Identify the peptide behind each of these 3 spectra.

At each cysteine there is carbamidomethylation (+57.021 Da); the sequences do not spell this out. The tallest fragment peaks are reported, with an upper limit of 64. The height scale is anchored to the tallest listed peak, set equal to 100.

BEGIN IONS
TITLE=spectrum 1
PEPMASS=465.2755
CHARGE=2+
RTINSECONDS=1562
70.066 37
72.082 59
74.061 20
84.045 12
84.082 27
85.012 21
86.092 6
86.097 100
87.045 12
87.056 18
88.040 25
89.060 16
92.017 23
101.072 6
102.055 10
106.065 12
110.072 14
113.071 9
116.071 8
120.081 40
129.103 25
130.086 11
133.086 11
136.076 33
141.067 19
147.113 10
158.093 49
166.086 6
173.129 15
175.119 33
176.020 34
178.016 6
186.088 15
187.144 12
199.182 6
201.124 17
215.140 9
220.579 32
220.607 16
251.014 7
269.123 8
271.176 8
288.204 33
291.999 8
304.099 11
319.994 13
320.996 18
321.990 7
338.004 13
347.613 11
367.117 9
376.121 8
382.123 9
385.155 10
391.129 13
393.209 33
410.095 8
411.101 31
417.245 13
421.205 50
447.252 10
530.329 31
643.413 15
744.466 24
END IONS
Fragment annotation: 175.119 y1 +R, 288.204 y2 +L, 417.245 y3 +E, 530.329 y4 +L, 643.413 y5 +I, 744.466 y6 +T, 186.088 b2 +NA, 271.176 y2-NH3, 269.123 b3-H2O, 87.056 a1, 158.093 a2, 74.061 imm T, 84.045 imm E-H2O, 86.097 imm L/I, 102.055 imm E
Suggested sequence: NATILELR
Certainty: very strong, 99%
Cleavages seen: 6 of 7
Neutral mass: 928.536 Da

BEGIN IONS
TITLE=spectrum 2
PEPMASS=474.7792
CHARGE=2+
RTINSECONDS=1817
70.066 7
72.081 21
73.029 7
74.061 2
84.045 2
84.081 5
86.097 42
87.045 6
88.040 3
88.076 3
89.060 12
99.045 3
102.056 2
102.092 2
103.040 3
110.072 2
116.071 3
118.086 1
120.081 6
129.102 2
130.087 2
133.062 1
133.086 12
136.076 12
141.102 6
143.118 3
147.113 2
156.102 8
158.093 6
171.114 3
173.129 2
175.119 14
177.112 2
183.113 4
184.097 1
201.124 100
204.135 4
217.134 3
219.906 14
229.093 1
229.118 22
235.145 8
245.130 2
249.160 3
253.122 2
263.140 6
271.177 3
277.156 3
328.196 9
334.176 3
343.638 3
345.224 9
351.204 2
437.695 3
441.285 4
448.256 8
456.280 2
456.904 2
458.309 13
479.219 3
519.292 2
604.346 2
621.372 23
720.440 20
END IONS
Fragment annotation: 175.119 y1 +R, 345.224 y3 +GL, 458.309 y4 +I, 621.372 y5 +Y, 720.440 y6 +V, 229.118 b2 +DI, 158.093 y1-NH3, 271.177 y2-NH3, 328.196 y3-NH3, 441.285 y4-NH3, 88.040 a1, 201.124 a2, 143.118 int. IG-CO, 171.114 int. IG, 235.145 int. VY-CO, 249.160 int. YI-CO, 263.140 int. VY, 277.156 int. YI, 334.176 int. YIG, 72.081 imm V, 86.097 imm L/I, 136.076 imm Y
Suggested sequence: DIVYIGLR
Certainty: strong, 85%
Cleavages seen: 5 of 7
Neutral mass: 947.544 Da

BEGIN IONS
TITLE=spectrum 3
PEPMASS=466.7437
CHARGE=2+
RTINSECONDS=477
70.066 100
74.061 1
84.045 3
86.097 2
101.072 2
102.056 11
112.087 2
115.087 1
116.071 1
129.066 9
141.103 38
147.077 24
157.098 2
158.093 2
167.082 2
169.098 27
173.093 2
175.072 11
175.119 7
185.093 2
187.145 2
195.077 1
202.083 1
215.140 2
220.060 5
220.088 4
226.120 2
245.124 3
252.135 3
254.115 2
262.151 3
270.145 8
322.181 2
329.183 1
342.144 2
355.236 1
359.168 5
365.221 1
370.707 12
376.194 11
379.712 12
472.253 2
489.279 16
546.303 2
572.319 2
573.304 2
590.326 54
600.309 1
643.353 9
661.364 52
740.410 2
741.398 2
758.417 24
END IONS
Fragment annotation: 175.119 y1 +R, 489.279 y4 +ADK, 590.326 y5 +T, 661.364 y6 +A, 758.417 y7 +P, 379.712 y7++, 175.072 b2 +SS, 158.093 y1-NH3, 472.253 y4-NH3, 572.319 y5-H2O, 573.304 y5-NH3, 643.353 y6-H2O, 322.181 y6-H2O++, 740.410 y7-H2O, 370.707 y7-H2O++, 254.115 b3-H2O, 147.077 a2, 141.103 int. PA-CO, 157.098 int. SP-CO, 167.082 int. SP-H2O, 169.098 int. PA, 173.093 int. AT, 185.093 int. SP, 252.135 int. PAT-H2O, 270.145 int. PAT, 70.066 imm P, 74.061 imm T, 112.087 imm R-NH3
Suggested sequence: SSPATADKR
Certainty: strong, 90%
Cleavages seen: 5 of 8
Neutral mass: 931.473 Da

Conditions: Digestion was done with trypsin. Instrument and fragmentation method: Q Exactive HF, HCD.